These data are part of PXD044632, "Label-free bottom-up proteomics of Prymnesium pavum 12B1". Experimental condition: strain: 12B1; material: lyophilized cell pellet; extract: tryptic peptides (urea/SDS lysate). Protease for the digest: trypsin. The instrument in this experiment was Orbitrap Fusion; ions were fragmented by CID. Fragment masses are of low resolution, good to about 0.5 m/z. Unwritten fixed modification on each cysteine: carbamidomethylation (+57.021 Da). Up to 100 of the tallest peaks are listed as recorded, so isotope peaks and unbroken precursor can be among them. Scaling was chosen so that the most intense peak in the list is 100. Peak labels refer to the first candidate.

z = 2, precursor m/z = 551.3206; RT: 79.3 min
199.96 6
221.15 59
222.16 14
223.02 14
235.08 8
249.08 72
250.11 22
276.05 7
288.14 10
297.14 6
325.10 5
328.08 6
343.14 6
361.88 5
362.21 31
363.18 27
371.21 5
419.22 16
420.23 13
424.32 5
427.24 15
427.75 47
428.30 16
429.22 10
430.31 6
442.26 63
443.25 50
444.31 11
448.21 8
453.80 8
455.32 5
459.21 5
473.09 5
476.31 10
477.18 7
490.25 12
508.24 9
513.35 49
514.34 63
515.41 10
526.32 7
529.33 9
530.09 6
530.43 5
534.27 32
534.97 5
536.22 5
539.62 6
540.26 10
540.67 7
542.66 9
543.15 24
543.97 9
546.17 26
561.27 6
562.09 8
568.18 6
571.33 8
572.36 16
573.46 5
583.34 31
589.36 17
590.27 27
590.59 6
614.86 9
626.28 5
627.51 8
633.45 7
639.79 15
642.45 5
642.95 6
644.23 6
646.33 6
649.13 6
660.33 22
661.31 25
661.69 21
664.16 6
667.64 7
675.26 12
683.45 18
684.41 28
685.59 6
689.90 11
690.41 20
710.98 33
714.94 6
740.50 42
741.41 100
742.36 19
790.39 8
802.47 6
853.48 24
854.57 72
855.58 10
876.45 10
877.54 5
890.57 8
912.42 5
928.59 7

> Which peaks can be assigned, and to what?
442.26 → y4
513.35 → y5 +A
626.28 → y6 +L
683.45 → y7 +G
740.50 → y8 +G
853.48 → y9 +I
427.75 → y9²⁺
249.08 → b2 +TF
362.21 → b3 +I
419.22 → b4 +G
476.31 → b5 +G
589.36 → b6 +L
660.33 → b7 +A
424.32 → y4-H2O
571.33 → b6-H2O
221.15 → a2
448.21 → a5

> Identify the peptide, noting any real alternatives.
TFIGGLAPAVR (almost certain)